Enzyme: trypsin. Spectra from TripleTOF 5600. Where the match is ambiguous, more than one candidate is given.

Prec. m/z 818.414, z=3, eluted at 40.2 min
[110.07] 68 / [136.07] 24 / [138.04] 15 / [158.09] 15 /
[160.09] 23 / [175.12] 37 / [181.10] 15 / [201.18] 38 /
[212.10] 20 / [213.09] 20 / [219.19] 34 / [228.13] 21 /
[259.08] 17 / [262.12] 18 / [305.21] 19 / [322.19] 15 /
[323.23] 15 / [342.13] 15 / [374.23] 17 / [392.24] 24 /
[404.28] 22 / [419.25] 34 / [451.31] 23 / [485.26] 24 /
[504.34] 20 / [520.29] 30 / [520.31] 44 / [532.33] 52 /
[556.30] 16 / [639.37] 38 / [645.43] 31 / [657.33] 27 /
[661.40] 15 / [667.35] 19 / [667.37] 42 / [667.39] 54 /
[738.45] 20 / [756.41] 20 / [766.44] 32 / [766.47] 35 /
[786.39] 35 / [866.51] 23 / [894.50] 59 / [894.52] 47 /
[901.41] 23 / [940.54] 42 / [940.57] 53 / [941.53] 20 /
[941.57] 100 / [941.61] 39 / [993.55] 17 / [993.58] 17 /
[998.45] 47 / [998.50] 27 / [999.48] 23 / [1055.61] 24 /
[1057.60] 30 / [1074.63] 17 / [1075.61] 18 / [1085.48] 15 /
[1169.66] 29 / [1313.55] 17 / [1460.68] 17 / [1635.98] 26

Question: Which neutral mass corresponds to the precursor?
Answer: 2452.220 Da, i.e. (m/z − 1.00728) × 3.

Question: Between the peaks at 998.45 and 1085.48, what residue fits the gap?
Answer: Here the gap is 87.03, a match for serine (S) with its residue mass of 87.03.

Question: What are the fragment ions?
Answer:
175.12 → y1 +R
322.19 → y2 +F
485.26 → y3 +Y
556.30 → y4 +A
657.33 → y5 +T
786.39 → y6 +E
901.41 → y7 +D
998.45 → y8 +P
1085.48 → y9 +S
1313.55 → y11 +NN
392.24 → b1 +[+304.2054]-S
520.31 → b2 +Q
667.37 → b3 +F
766.44 → b4 +V
894.50 → b5 +Q
993.58 → b6 +V
158.09 → y1-17
639.37 → a3
738.45 → a4
342.13 → internal-PDE
136.07 → imm. Y
305.21 → whole tag

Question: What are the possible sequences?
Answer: [+304.2054]-SQFVQVFNNSPDETAYFR
Confidence: secure, 99%